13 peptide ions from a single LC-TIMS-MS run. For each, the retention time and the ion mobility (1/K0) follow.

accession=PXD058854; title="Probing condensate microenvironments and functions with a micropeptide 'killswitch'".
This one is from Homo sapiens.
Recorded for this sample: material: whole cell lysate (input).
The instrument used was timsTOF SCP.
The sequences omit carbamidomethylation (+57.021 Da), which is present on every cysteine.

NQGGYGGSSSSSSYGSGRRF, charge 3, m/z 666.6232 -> 1/K0 0.895, RT 16.1 min
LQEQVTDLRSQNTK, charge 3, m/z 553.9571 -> 1/K0 0.838, RT 17.8 min
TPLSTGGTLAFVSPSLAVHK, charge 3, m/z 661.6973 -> 1/K0 0.937, RT 43.5 min
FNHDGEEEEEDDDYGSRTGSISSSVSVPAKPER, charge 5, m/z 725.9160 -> 1/K0 0.971, RT 24.8 min
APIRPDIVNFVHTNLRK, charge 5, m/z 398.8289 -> 1/K0 0.745, RT 36.8 min
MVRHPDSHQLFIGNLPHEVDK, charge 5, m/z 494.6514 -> 1/K0 0.853, RT 30.3 min
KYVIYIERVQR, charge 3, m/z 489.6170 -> 1/K0 0.805, RT 25.6 min
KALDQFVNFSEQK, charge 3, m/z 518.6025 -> 1/K0 0.776, RT 33.7 min
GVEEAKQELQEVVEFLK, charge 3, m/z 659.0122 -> 1/K0 0.891, RT 55.8 min
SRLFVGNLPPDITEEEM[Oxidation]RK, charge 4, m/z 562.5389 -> 1/K0 0.863, RT 38.5 min
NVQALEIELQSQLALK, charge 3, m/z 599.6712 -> 1/K0 0.868, RT 52.1 min
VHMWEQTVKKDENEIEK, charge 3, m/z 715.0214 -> 1/K0 0.915, RT 23.3 min
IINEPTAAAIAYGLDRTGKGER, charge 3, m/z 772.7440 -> 1/K0 1.016, RT 36.9 min